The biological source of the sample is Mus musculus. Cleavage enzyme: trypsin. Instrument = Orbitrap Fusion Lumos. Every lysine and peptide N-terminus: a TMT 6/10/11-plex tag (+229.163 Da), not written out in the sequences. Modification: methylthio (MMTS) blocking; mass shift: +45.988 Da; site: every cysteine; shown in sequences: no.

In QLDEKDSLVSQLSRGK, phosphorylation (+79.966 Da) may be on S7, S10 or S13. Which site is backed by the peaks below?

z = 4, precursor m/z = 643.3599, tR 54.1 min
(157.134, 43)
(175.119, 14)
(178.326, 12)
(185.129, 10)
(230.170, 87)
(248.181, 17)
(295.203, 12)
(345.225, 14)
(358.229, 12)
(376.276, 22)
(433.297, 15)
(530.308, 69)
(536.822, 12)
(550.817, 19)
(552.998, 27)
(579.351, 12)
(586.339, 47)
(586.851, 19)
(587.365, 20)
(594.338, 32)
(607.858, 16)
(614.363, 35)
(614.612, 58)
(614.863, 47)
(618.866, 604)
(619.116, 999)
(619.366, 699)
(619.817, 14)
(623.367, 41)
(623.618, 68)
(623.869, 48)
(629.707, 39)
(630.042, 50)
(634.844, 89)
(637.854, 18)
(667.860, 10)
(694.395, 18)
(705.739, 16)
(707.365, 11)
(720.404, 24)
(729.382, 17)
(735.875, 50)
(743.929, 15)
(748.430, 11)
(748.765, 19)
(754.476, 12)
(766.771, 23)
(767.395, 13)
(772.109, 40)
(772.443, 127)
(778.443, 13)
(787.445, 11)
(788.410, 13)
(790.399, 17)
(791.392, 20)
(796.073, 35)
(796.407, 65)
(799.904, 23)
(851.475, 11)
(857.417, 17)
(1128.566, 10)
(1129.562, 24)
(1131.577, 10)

Agreement with b10²⁺ at 787.445 and b11²⁺ at 851.475 is found for S13 but not for S10. Localization to S13 is in line with b7²⁺ at 637.854, b8²⁺ at 694.395 and b9²⁺ at 743.929; localization to S7 is not. The modified site is S13, giving QLDEKDSLVSQLS(+79.97)RGK.

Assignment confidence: 0.85
Also possible: QLDEKDSLVS(+79.97)QLSRGK 0.15
Peak assignments (first sequence): y1 (376.276); y2 (433.297); y3²⁺ (295.203); b1 (358.229); b3 (586.339); b5²⁺ (536.822); b6²⁺ (594.338); b7²⁺ (637.854); b8²⁺ (694.395); b9²⁺ (743.929); b10²⁺ (787.445); b11²⁺ (851.475); b10-H2O²⁺ (778.443); precursor-H3PO4⁴⁺ (618.866); cleaved tag (230.170); precursor-H3PO4⁴⁺ 13C (619.116); precursor-H3PO4⁴⁺ 13C2 (619.366)